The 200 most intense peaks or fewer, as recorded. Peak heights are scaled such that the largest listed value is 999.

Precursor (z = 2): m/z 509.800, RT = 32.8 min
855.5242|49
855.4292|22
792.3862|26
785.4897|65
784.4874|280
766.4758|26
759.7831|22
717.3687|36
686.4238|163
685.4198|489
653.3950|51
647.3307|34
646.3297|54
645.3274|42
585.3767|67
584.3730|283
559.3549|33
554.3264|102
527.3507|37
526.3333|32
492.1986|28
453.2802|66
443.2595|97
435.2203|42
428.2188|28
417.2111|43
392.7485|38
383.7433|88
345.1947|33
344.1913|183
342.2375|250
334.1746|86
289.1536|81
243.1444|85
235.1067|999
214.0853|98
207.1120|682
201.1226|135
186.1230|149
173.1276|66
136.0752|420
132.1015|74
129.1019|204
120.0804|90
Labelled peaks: 132.1015: y1 +L | 342.2375: y3 +PI | 527.3507: y5 +GK | 584.3730: y6 +G | 685.4198: y7 +T | 784.4874: y8 +V | 392.7485: y8 2+ | 855.5242: y9 +A | 235.1067: b2 +YA | 334.1746: b3 +V | 435.2203: b4 +T | 766.4758: y8-H2O | 383.7433: y8-H2O 2+ | 417.2111: b4-H2O | 207.1120: a2 | 173.1276: internal VT-CO | 186.1230: internal GK | 201.1226: internal VT | 243.1444: internal GGK | 344.1913: internal TGGK | 136.0752: imm(Y) | 345.1947: internal TGGK 13C | 585.3767: y6 13C | 686.4238: y7 13C | 785.4897: y8 13C
Top candidate: YAVTGGKPIL
How sure: confident, 99%
Alternative assignments: none in contention
Mods: none; Calculated mass: 1017.5859 Da; Measured neutral mass: 1017.585 Da

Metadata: Digested with trypsin. Spectra from Orbitrap Fusion Lumos, fragmentation method HCD.